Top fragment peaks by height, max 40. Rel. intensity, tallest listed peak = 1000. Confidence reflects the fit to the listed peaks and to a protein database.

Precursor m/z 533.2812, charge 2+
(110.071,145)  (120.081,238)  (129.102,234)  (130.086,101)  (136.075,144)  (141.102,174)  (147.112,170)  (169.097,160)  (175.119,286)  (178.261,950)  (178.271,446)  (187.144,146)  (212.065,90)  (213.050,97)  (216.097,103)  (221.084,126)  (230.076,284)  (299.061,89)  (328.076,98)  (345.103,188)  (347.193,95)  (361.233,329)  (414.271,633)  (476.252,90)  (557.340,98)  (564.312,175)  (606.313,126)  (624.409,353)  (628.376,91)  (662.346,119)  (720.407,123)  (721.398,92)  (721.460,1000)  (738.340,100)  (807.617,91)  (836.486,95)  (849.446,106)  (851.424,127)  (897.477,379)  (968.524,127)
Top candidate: DNDPPIPVAK
How sure: firm, 99%
Modified residues: none
Molecular formula: C47H76N12O16
Theoretical neutral mass: 1064.5502 Da
Precursor error: -2.2 ppm
Share of listed intensity explained: 43%
Bond coverage: 5 of 9
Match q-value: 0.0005
Protein match: Protein disulfide-isomerase A4 (PDIA4, A0A2I3M9U8)
Position in protein: 109-118
Neutral mass: 1064.548 Da
Assignments: 129.102: y1-H2O | 130.086: y1-NH3 | 147.112: y1 | 212.065: b2-H2O | 213.050: b2-NH3 | 230.076: b2 | 328.076: b3-NH3 | 345.103: b3 | 361.233: y7 2+ | 414.271: y4 | 624.409: y6 | 721.460: y7 | 836.486: y8

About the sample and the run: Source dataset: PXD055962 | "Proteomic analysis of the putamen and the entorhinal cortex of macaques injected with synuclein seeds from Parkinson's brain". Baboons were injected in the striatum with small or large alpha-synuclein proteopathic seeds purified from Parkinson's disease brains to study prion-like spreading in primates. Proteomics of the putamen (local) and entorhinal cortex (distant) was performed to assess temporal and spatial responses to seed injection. Sample conditions: organism: Papio (baboon). Cleavage enzyme: trypsin. Setup: Orbitrap Fusion Lumos, HCD.